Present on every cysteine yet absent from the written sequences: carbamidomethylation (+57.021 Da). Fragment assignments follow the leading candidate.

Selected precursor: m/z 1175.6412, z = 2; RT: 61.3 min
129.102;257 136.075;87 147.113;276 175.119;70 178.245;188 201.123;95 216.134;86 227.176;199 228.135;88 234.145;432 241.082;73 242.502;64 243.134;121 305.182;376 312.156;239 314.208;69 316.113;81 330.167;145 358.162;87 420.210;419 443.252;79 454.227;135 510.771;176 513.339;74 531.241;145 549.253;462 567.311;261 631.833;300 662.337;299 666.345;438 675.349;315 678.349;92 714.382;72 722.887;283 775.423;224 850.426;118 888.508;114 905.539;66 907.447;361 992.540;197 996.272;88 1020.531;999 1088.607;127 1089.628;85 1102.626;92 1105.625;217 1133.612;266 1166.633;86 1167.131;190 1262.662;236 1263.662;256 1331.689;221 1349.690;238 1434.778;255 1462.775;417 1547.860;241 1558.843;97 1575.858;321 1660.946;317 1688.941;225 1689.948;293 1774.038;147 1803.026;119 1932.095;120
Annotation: 147.113 is y1 +K, 234.145 is y2 +S, 305.182 is y3 +A, 420.210 is y4 +D, 549.253 is y5 +E, 662.337 is y6 +I, 775.423 is y7 +L, 888.508 is y8 +L, 850.426 is b7, 907.447 is b8 +G, 1020.531 is b9 +I, 1133.612 is b10 +I, 567.311 is b10++, 1262.662 is b11 +E, 631.833 is b11++, 1349.690 is b12 +S, 675.349 is b12++, 1462.775 is b13 +L, 1575.858 is b14 +L, 1688.941 is b15 +L, 129.102 is y1-H2O, 216.134 is y2-H2O, 531.241 is y5-H2O, 1331.689 is b12-H2O, 666.345 is b12-H2O++, 722.887 is b13-H2O++, 1558.843 is b14-NH3, 992.540 is a9, 1105.625 is a10, 1434.778 is a13, 1547.860 is a14, 1660.946 is a15, 1166.633 is parent-H2O++, 1167.131 is parent-NH3++, 201.123 is int. SL, 227.176 is int. II, 243.134 is int. IE, 312.156 is int. IES-H2O, 314.208 is int. SLL, 316.113 is int. EDA, 330.167 is int. IES, 358.162 is int. IED, 443.252 is int. IIES, 136.075 is Imm-Y, 1263.662 is b11 13C, 1689.948 is b15 13C
Putative peptide: RLYNMTAGIIESLLLIEDASK 0.50 or RLYNMTAGIIESLLLLEDASK 0.50
Precursor neutral mass: 2349.268 Da

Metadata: The analysed material came from Prevotella intermedia ATCC 25611 = DSM 20706. Sample details: strain: ATCC 25611; medium: brain-heart infusion and tryptic soy broth with hemin, vitamin K and cysteine; time: 24 h growth. Proteolysis: trypsin. Measurements were performed with Orbitrap Fusion Lumos as the instrument.